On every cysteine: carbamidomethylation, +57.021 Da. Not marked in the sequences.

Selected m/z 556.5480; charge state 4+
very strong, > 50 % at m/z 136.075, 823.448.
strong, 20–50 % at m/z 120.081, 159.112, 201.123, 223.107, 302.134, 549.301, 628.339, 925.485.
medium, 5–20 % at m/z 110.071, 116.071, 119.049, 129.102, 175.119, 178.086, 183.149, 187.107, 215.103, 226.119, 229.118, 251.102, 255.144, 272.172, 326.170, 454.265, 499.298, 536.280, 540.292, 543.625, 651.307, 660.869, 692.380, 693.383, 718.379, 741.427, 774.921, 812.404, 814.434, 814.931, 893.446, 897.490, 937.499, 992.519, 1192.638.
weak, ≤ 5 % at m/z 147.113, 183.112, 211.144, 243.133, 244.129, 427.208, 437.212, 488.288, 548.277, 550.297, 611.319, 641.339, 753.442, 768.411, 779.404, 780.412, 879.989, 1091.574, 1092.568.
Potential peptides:
1. YSVDIPLDKTVVNKDVFRD [99%]
Modified residues: none | Calculated mass: 2222.1583 Da | Mass error: +2.1 ppm | Cleavages seen: 15 of 18 | Neutral mass: 2222.163 Da
Fragment annotation: {"immonium F": 120.081, "immonium Y": 136.075, "int SV-CO": 159.112, "int TV-H2O": 183.112, "int IP-CO": 183.149, "int SV": 187.107, "int TV": 201.123, "int IP": 211.144, "int VD": 215.103, "a2+": 223.107, "int DI": 229.118, "int DK": 244.129, "b2+": 251.102, "int SVD": 302.134, "int DIP": 326.170, "y3+": 437.212, "int PLDK": 454.265, "y4+": 536.280, "y14+++": 549.301, "y5+": 651.307, "y11++": 660.869, "y12++": 718.379, "y13++": 774.921, "y6+": 779.404, "y14-H2O++": 814.434, "y14-NH3++": 814.931, "y14++": 823.448, "y15++": 879.989, "y7+": 893.446, "y16++": 937.499, "y8+": 992.519, "y9+": 1091.574, "y9+ iso1": 1092.568, "y10+": 1192.638}

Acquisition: Sample: Homo sapiens. Experimental condition: material: cell line; strain: OVCA433. Precursor fragmentation: HCD.